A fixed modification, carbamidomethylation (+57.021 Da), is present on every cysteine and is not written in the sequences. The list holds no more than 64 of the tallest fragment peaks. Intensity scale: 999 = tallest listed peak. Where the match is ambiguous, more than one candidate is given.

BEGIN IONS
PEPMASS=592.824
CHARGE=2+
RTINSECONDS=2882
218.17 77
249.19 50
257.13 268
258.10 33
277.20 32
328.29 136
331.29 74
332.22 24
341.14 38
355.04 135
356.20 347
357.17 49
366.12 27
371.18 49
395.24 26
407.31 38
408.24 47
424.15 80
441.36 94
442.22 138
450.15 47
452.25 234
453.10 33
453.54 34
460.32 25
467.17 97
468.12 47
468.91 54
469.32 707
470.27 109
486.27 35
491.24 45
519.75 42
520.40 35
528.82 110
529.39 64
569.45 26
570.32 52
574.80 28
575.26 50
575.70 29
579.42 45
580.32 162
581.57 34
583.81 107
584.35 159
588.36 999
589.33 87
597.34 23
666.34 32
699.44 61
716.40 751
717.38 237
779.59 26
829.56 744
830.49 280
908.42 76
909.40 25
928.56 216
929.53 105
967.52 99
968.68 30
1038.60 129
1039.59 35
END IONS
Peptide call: AGQVLQPCLAK
Probability: 99%
PTMs: only the fixed ones; Molecular formula: C51H89N15O15S; Monoisotopic mass: 1183.6383 Da; Matched intensity: 78%; Cleavages seen: 9 of 10; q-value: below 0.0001
Identified fragments: 218.17 (y2) | 331.29 (y3) | 491.24 (y4) | 588.36 (y5) | 716.40 (y6) | 829.56 (y7) | 928.56 (y8) | 528.82 (y9++) | 257.13 (b3) | 356.20 (b4) | 469.32 (b5) | 597.34 (b6) | 967.52 (b9) | 1038.60 (b10) | 570.32 (y5-H2O) | 699.44 (y6-NH3) | 452.25 (b5-NH3) | 579.42 (b6-H2O) | 580.32 (b6-NH3) | 328.29 (a4) | 583.81 (precursor-H2O++) | 357.17 (b4 isotope) | 453.10 (b5-NH3 isotope) | 470.27 (b5 isotope) | 589.33 (y5 isotope) | 717.38 (y6 isotope) | 830.49 (y7 isotope) | 929.53 (y8 isotope) | 968.68 (b9 isotope)

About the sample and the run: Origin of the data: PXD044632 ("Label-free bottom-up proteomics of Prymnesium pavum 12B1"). Taxon: Prymnesium parvum. The proteins underwent trypsin digestion. How were the spectra acquired? On Orbitrap Fusion, using CID. MS2 resolution: low (0.5 m/z tolerance).